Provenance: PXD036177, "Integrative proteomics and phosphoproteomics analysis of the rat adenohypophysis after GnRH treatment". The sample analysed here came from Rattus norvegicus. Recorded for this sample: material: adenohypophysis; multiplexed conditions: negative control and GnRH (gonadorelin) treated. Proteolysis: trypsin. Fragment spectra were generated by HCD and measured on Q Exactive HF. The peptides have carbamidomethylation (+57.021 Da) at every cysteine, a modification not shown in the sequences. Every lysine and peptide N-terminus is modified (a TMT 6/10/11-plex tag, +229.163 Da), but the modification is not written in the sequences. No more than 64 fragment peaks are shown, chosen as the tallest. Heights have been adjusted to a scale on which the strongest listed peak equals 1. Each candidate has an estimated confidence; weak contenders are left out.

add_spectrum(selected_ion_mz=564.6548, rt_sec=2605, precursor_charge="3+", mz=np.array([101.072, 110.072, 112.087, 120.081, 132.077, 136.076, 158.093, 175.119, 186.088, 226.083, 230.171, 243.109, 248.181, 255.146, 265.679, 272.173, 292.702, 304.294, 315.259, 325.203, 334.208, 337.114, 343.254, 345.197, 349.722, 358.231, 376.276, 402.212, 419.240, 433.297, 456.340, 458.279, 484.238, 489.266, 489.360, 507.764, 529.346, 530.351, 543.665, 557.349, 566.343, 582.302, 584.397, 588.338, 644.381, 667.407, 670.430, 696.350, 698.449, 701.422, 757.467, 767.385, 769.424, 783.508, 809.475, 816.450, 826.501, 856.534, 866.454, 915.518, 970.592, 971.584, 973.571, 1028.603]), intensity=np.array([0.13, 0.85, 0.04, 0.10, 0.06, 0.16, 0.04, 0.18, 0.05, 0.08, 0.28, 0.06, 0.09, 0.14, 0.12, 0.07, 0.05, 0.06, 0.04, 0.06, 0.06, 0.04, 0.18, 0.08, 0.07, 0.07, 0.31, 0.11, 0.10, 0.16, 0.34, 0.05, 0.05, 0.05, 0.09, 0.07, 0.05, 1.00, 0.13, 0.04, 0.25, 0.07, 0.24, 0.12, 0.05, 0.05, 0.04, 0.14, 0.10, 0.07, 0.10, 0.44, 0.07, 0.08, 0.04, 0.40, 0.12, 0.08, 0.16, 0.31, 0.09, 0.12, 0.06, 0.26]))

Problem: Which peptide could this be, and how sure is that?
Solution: LIQNQVANYPFR
Reliability: 95%
Alternatives: none

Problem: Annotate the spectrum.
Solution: {"175.119": "y1", "419.240": "y3", "582.302": "y4", "696.350": "y5", "767.385": "y6", "866.454": "y7", "343.254": "b1", "456.340": "b2", "584.397": "b3", "698.449": "b4", "826.501": "b5", "158.093": "y1-NH3", "402.212": "y3-NH3", "809.475": "b5-NH3", "315.259": "a1", "101.072": "imm Q", "112.087": "imm R-NH3", "120.081": "imm F", "136.076": "imm Y", "230.171": "whole tag"}

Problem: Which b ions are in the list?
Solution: b1, b2, b3, b4 and b5.

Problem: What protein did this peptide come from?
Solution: Lipase maturation factor 2 (Lmf2, A1L1J9), residues 538 to 549; number of other genes with the same peptide: 1.